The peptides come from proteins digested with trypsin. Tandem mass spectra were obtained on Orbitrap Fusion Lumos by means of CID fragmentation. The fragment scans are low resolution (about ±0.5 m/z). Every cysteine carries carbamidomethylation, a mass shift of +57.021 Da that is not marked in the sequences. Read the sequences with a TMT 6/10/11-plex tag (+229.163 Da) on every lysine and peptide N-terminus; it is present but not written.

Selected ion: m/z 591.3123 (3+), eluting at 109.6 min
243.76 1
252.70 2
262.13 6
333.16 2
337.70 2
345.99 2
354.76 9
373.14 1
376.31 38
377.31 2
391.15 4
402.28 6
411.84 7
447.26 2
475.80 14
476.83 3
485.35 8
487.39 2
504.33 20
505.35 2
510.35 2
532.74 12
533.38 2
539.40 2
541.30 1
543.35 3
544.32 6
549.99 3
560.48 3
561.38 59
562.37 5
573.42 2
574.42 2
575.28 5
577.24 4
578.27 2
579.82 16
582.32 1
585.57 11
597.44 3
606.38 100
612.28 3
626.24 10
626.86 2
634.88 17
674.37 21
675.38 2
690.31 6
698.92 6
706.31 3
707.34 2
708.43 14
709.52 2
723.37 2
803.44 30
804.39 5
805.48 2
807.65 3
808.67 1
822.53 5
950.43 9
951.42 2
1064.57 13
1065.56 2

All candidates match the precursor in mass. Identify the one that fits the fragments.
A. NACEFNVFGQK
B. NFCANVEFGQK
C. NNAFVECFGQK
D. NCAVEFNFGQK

NCAVEFNFGQK, labeled D.

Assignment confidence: 99%
Assigned peaks: y4++ at 354.76, y1 at 376.31, y1 M+1 at 377.31, b5++ at 402.28, y5++ at 411.84, b6++ at 475.80, y6++ at 485.35, y2 at 504.33, y2 M+1 at 505.35, b7++ at 532.74, y3-H2O at 543.35, y3-NH3 at 544.32, y7++ at 549.99, y3 at 561.38, y3 M+1 at 562.37, b3 at 575.28, prec-H2O+++ at 585.57, b8-H2O++ at 597.44, b8++ at 606.38, y9++ or b9++ at 634.88, b4 at 674.37, b4 M+1 at 675.38, b10++ at 698.92, y4 at 708.43, y4 M+1 at 709.52, b5 at 803.44, b5 M+1 at 804.39, y5 at 822.53, b6 at 950.43, b6 M+1 at 951.42, b7 at 1064.57, b7 M+1 at 1065.56